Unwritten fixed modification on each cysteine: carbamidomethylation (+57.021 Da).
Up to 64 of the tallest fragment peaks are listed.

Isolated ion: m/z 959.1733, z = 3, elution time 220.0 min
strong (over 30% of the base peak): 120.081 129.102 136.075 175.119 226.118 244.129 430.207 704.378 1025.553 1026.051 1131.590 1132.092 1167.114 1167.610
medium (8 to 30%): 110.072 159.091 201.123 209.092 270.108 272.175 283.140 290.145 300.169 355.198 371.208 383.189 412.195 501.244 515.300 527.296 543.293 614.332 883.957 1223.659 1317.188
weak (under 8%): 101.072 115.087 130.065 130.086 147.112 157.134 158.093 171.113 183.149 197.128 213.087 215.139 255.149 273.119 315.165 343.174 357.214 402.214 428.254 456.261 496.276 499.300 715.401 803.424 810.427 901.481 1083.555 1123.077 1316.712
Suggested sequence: DKWLAPDGLIFPDRATLYVTAIEDR - high, 90%
Calculated monoisotopic mass: 2874.4916 Da | Error: +2.3 ppm | Matched intensity: 78% | Backbone bonds with an ion: 11 of 24 | Neutral mass: 2874.498 Da
Fragment matches: 120.081 is imm. F, 136.075 is imm. Y, 158.093 is y1-NH3, 159.091 is imm. W, 171.113 is internal GL, 175.119 is y1, 197.128 is internal TL-H2O, 201.123 is internal VT, 213.087 is internal PD, 215.139 is internal TL, 226.118 is b2-H2O, 244.129 is b2, 270.108 is internal PDG, 272.175 is internal WL-CO, 273.119 is y2-NH3, 290.145 is y2, 300.169 is internal WL, 343.174 is internal DRA, 371.208 is internal WLA, 383.189 is internal PDGL, 402.214 is y7²⁺, 412.195 is b3-H2O, 430.207 is b3, 496.276 is internal PDGLI, 499.300 is internal KWLA, 515.300 is a4, 543.293 is b4, 614.332 is b5, 704.378 is y12²⁺, 803.424 is y7, 810.427 is y14²⁺, 883.957 is y15²⁺, 1025.553 is y18²⁺, 1026.051 is y18²⁺ 13C, 1123.077 is y20-NH3²⁺, 1131.590 is y20²⁺, 1132.092 is y20²⁺ 13C, 1167.114 is y21²⁺, 1167.610 is y21²⁺ 13C, 1223.659 is y22²⁺

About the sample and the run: organism=Homo sapiens. Sample conditions: material: primary fibroblasts; treatment: interleukin 1-beta; extract: cytoplasmic fraction; method: Q Exactive, data-dependent, label-free. The enzyme used for digestion was trypsin. Fragmented using HCD.